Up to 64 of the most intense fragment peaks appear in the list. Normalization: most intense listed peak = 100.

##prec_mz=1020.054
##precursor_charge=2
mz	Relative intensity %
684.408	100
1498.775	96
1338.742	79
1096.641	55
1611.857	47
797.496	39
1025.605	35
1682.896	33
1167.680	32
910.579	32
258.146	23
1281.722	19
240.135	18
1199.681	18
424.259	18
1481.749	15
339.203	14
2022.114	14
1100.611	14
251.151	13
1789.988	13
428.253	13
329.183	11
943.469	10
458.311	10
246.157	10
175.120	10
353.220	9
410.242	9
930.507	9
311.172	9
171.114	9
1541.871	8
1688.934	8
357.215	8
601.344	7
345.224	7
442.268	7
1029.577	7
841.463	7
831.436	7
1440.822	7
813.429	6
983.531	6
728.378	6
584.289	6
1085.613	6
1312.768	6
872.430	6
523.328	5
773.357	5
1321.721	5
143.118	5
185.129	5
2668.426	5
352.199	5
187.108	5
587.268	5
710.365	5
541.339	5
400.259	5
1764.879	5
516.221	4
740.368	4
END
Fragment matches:
- y1, 175.120
- y2, 246.157
- y3, 345.224
- y4, 458.311
- y6, 684.408
- y7, 797.496
- y8, 910.579
- y9, 1025.605
- y10, 1096.641
- y11, 1167.680
- y12, 1281.722
- y13, 1338.742
- y14, 1498.775
- y15, 1611.857
- y16, 1682.896
- b2, 171.114
- b3, 258.146
- b4, 357.215
- b5, 428.253
- b6, 541.339
- b9, 872.430
- b10, 943.469
- y13-NH3, 1321.721
- y14-NH3, 1481.749
- b3-H2O, 240.135
- b4-H2O, 339.203
- b5-H2O, 410.242
- b6-H2O, 523.328
- a2, 143.118
- a5, 400.259
- int(AL), 185.129
- int(VS), 187.108
Top hit: AVSVALC[+57.0215]GNAADILPELVAR
Est. probability: 0.99
Mods: carbamidomethylation on C7; Formula: C88H151N25O28S; Explained intensity: 75%; Bond coverage: 17 of 19; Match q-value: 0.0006; Source protein: Urocanate hydratase (hutU, A0ABD0BV40); Position in protein: 234-253; Taxon: Enterobacter cloacae; Measured neutral mass: 2038.093 Da; Residues whose order the peaks leave open: A1-V2, P15-E16

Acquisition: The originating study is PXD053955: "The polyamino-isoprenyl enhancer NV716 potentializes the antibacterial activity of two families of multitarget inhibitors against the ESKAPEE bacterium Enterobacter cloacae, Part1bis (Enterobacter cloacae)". The sample is from Enterobacter cloacae. Conditions of this sample: strain: ATCC 23355; material: cell lysate; extract: streptavidin enrichment of click-labelled proteins. Protease for the digest: trypsin. Which instrument? Q Exactive Plus. Note that fragments of known charge are reported as if singly charged.